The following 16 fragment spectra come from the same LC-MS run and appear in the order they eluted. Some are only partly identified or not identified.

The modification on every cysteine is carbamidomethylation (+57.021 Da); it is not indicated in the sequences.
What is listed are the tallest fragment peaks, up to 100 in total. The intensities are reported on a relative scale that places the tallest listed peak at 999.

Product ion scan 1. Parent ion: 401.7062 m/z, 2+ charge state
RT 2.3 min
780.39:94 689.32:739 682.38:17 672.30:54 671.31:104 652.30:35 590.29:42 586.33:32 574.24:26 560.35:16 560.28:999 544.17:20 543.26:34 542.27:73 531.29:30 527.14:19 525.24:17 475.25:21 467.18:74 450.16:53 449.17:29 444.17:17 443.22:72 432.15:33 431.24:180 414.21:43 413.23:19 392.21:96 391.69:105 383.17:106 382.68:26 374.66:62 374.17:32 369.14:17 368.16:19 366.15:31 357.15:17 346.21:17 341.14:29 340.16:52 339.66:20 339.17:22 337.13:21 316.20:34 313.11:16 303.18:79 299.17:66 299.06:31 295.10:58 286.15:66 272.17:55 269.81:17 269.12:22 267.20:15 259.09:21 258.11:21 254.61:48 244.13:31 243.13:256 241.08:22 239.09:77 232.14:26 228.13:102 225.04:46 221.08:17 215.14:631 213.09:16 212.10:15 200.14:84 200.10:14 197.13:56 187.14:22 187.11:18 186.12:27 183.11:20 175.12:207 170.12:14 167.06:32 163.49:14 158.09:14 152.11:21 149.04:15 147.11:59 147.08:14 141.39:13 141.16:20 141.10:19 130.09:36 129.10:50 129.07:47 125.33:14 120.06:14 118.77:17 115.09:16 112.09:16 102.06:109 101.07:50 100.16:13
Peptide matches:
1. IEEAGQR, 90%
Observed mass: 801.398 Da
Identified fragments: [(560.28, "y5"), (689.32, "y6"), (215.14, "a2"), (243.13, "b2"), (175.12, "y1"), (431.24, "y4"), (102.06, "immonium E"), (671.31, "y6-H2O"), (303.18, "y2"), (542.27, "y5-H2O"), (286.15, "y2-NH3"), (672.30, "y6-NH3"), (101.07, "immonium Q"), (129.07, "internal-AG"), (414.21, "y4-NH3"), (241.08, "internal-EE-H2O"), (258.11, "internal-EAG"), (259.09, "internal-EE"), (413.23, "y4-H2O"), (112.09, "immonium R-NH3"), (158.09, "y1-NH3")]

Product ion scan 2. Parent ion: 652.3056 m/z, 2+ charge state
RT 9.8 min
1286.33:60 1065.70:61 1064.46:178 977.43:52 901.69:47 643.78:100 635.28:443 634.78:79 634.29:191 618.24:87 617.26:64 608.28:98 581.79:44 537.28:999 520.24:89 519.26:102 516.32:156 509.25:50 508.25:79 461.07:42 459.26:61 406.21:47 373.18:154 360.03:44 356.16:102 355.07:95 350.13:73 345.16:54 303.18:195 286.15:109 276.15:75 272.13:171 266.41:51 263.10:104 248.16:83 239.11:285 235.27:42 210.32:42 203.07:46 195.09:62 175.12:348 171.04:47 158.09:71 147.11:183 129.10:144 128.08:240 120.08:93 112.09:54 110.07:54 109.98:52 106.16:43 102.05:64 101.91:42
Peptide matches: not identified
Observed mass: 1302.597 Da

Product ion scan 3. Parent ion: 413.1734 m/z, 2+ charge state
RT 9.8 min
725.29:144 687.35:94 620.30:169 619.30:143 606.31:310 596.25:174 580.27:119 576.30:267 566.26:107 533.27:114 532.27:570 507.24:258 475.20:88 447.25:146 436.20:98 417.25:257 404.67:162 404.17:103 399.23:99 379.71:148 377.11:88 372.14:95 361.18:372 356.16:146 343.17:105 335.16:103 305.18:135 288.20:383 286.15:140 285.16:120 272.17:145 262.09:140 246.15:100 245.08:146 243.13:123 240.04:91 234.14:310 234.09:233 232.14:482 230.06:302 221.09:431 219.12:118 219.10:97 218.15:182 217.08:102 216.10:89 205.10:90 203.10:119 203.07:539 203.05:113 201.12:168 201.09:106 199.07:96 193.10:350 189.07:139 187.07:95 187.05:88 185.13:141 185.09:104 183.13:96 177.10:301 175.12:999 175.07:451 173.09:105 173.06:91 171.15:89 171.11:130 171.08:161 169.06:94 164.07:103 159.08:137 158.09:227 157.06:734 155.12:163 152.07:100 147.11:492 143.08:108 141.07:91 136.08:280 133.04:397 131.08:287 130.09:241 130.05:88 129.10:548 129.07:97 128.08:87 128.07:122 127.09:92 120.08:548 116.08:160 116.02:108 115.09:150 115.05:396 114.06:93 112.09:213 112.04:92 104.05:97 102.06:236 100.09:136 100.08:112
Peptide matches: no peptide assigned
Observed mass: 824.332 Da

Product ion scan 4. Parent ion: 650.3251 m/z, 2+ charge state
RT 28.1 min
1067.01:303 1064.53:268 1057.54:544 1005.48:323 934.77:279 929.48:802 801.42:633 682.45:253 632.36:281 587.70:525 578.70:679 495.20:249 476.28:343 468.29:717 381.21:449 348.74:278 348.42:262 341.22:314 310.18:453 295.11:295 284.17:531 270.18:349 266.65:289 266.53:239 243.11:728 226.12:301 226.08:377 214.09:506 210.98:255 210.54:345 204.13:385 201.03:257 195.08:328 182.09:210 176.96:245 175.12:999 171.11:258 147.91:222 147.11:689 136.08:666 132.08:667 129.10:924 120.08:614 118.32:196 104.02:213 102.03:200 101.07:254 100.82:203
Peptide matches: none found
Observed mass: 1298.636 Da

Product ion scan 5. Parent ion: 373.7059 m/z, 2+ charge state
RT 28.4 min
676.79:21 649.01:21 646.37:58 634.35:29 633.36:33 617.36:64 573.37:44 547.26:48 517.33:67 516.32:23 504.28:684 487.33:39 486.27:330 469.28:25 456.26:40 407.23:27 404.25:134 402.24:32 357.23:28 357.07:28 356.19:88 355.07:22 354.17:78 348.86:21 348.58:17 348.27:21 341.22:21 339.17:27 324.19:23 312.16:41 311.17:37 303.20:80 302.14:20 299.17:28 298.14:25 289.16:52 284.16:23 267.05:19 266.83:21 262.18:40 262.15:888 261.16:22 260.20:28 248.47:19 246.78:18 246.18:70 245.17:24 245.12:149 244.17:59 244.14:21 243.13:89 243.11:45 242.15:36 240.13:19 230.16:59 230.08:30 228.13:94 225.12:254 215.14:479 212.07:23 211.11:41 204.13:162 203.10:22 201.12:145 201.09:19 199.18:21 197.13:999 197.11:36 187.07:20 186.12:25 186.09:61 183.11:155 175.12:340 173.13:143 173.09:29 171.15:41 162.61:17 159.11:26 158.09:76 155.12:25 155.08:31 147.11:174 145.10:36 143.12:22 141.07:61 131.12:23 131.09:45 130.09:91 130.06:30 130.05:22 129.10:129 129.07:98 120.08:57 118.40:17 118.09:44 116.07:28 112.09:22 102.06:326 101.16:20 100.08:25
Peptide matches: unassigned
Observed mass: 745.397 Da

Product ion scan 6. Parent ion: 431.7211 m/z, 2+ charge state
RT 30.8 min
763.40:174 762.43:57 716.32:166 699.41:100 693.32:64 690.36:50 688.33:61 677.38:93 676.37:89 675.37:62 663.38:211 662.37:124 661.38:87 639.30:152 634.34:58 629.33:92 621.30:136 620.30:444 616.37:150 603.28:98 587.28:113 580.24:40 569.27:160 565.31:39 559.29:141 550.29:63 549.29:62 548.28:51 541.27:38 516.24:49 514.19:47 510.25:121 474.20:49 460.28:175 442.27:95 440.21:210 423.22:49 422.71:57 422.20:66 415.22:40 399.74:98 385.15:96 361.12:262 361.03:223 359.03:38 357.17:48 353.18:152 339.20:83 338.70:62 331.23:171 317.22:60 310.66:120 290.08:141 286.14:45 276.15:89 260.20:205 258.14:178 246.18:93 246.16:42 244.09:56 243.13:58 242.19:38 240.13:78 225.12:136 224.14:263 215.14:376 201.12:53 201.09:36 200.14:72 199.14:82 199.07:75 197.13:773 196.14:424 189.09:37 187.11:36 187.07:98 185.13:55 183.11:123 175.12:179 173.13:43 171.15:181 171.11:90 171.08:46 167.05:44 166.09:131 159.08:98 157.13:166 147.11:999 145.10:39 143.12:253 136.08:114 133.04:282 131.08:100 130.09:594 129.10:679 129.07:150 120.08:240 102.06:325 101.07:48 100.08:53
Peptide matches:
1. EICEALK, 80%
Observed mass: 861.428 Da
Identified fragments: [(147.11, "y1"), (129.10, "y1-H2O"), (130.09, "y1-NH3"), (620.30, "y5"), (215.14, "a2"), (102.06, "a1"), (133.04, "immonium C(cam)"), (361.12, "internal-CEA"), (260.20, "y2"), (460.28, "y4"), (331.23, "y3"), (716.32, "b6"), (225.12, "b2-H2O"), (310.66, "y5^2+"), (603.28, "y5-NH3"), (385.15, "b3-H2O"), (442.27, "y4-H2O"), (688.33, "a6"), (243.13, "b2"), (422.71, "p-H2O^2+"), (474.20, "internal-ICEA"), (514.19, "b4-H2O"), (242.19, "y2-H2O")]

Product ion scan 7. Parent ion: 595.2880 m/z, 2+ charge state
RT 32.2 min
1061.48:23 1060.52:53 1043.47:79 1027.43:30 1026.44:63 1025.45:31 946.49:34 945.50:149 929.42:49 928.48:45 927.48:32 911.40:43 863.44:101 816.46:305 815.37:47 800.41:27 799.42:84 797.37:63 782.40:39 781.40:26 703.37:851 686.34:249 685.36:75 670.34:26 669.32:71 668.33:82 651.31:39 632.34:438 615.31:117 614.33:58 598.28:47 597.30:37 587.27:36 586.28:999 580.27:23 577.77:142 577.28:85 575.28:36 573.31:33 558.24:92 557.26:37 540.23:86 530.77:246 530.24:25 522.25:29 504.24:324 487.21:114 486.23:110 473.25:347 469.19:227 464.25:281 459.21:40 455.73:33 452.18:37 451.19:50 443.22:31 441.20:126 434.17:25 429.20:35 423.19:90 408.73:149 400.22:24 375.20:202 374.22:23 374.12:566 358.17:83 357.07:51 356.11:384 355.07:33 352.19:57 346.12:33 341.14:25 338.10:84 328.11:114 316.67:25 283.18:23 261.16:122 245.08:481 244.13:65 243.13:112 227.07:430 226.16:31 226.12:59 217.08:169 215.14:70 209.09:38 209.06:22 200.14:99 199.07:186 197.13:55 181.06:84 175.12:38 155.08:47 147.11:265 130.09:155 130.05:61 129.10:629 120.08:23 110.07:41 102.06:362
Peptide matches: unknown
Observed mass: 1188.561 Da

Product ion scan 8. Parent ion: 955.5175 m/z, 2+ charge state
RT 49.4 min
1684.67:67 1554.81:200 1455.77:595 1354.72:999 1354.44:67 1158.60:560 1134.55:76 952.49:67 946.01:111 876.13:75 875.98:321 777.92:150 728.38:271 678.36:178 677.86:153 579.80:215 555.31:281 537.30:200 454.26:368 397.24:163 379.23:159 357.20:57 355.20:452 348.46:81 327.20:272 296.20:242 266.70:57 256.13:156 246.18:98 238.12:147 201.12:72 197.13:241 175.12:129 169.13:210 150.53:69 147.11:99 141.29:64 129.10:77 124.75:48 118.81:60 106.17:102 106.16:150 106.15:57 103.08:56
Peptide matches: unassigned
Observed mass: 1909.020 Da

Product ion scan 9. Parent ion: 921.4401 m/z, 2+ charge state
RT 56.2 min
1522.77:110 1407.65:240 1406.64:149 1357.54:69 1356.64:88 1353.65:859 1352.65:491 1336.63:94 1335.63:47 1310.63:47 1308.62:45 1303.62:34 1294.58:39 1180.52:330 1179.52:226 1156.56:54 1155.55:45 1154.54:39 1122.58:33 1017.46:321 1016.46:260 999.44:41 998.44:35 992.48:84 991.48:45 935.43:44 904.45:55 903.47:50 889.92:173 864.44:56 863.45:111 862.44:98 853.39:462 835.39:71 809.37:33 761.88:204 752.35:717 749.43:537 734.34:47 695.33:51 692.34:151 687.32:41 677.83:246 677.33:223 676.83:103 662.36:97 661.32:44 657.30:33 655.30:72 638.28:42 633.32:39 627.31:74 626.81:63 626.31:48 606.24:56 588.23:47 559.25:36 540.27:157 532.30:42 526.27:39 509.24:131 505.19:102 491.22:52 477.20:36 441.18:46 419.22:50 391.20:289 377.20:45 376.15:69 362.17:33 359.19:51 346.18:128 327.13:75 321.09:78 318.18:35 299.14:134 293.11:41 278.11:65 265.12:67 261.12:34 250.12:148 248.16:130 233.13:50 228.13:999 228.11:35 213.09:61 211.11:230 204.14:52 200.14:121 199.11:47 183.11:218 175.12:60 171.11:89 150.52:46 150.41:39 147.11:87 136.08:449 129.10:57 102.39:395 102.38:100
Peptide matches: none found
Observed mass: 1840.866 Da

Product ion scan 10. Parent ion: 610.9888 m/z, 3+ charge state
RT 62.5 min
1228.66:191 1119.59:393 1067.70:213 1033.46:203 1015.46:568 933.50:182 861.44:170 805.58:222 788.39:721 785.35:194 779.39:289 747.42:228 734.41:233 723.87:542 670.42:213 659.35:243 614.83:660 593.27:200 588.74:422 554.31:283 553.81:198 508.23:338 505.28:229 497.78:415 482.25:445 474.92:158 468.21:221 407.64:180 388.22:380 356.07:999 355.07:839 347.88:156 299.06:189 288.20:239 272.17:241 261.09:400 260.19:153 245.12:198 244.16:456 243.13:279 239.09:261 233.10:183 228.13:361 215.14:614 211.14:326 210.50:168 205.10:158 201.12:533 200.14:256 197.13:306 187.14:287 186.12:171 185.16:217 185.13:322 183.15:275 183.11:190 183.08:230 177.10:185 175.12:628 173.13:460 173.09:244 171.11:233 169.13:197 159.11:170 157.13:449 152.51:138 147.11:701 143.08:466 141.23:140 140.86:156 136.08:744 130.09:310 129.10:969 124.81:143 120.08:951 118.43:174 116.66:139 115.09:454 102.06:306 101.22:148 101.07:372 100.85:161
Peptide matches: none found
Observed mass: 1829.945 Da

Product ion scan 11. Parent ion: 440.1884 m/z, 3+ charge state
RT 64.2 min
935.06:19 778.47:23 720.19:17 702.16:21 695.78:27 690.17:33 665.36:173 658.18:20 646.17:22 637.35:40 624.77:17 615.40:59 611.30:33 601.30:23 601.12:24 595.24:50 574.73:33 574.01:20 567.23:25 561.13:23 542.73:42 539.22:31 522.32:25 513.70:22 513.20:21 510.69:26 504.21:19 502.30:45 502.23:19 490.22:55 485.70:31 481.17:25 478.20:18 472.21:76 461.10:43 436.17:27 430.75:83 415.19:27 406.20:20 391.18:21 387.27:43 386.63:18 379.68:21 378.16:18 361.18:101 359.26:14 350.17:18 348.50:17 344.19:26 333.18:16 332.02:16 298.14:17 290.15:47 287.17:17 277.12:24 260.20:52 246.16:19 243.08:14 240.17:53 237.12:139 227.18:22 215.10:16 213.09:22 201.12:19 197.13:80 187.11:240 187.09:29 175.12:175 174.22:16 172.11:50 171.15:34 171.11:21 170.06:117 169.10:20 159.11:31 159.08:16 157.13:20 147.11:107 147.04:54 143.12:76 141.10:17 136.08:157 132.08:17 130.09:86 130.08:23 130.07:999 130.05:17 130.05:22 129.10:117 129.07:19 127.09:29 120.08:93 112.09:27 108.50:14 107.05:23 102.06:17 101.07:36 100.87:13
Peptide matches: unassigned
Observed mass: 1317.543 Da

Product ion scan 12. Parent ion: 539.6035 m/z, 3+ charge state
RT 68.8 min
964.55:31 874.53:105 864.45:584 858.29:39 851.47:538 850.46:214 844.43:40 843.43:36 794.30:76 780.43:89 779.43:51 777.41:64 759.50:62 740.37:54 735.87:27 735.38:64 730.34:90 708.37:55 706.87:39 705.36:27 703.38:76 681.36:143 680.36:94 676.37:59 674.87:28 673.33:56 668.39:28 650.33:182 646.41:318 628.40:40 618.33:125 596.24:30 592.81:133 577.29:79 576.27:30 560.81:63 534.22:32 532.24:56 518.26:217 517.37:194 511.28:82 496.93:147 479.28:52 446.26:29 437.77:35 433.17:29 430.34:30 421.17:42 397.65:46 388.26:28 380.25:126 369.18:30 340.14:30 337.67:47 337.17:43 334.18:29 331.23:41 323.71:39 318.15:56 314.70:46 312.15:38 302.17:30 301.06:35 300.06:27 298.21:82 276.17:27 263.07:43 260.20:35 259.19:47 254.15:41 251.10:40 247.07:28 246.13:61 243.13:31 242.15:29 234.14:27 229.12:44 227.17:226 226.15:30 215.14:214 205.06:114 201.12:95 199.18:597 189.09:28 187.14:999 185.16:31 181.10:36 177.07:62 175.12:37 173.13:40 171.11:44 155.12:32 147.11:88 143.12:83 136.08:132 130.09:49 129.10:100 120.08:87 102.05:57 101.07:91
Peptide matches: unidentified
Observed mass: 1615.789 Da
Part of the spectrum fits: LIAVYEQLK, charge 2, m/z 538.82; its peaks: y1 147.11, b2 227.17, y2 260.20, b3 298.21, y3 388.26, y5 680.36, y6 779.43, y7 850.46

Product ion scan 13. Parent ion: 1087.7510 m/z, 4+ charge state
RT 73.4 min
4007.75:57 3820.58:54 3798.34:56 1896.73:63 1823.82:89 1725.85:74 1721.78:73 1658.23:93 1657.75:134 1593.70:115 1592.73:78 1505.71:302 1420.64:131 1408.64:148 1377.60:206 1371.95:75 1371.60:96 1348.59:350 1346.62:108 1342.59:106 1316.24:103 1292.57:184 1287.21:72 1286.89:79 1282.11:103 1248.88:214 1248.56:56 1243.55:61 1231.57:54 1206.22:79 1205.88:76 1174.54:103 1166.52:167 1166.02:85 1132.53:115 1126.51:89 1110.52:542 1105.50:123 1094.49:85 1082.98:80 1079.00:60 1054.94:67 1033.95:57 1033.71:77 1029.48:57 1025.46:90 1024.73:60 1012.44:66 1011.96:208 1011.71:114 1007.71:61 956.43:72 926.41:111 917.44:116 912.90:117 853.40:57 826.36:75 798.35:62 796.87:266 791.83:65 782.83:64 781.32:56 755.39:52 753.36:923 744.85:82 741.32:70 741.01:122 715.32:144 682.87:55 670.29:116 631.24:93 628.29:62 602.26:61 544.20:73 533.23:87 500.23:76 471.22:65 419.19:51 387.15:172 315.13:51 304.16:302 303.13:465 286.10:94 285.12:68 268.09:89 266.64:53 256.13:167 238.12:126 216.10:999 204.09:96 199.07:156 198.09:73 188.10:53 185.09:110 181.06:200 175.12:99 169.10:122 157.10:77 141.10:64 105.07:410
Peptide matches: not identified
Observed mass: 4346.975 Da

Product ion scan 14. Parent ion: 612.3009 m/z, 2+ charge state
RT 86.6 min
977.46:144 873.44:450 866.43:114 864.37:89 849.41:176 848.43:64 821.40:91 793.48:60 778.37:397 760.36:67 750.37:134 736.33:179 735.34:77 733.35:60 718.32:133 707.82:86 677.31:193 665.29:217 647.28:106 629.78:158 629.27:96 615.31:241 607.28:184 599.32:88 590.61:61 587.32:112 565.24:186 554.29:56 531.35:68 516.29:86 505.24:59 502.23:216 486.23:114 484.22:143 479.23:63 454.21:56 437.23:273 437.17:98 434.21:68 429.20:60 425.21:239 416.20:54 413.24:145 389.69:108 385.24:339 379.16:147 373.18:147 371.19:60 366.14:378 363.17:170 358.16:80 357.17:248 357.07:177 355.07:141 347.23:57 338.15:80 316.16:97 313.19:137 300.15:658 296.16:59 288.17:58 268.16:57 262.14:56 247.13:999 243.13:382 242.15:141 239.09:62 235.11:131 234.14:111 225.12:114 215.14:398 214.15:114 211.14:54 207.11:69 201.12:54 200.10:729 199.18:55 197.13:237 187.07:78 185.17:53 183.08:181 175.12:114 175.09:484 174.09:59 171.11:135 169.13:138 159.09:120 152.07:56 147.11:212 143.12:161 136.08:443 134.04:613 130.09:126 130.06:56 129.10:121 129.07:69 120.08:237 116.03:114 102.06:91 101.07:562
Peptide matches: no reliable match
Observed mass: 1222.587 Da

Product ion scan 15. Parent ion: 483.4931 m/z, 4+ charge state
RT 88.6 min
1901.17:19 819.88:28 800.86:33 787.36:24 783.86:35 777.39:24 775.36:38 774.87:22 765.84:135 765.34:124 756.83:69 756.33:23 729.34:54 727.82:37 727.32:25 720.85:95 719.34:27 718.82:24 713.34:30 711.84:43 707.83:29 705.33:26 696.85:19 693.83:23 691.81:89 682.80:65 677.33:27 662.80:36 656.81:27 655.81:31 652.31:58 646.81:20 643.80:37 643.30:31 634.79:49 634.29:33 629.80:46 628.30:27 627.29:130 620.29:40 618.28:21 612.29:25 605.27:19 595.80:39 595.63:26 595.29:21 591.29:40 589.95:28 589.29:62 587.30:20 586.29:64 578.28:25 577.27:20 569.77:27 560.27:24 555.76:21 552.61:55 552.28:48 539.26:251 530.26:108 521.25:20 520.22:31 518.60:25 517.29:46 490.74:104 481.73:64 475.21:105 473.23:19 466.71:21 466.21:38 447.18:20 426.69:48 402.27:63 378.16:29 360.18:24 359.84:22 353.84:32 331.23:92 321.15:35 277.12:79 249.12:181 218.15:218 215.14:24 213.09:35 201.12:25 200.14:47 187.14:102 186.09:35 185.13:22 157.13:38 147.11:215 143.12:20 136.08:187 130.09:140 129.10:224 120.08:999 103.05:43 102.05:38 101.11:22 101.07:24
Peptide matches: unknown
Observed mass: 1929.943 Da

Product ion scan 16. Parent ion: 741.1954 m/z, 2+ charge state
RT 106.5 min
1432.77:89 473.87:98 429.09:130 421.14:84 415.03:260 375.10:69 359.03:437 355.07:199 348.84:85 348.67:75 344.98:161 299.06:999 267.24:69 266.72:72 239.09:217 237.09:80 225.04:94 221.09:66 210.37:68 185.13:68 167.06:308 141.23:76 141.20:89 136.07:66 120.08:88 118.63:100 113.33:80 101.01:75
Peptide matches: unassigned
Observed mass: 1480.376 Da

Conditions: The biological source of the sample is Marchantia polymorpha. The sample was digested using trypsin. MS instrument: Q Exactive Plus | fragmentation: HCD.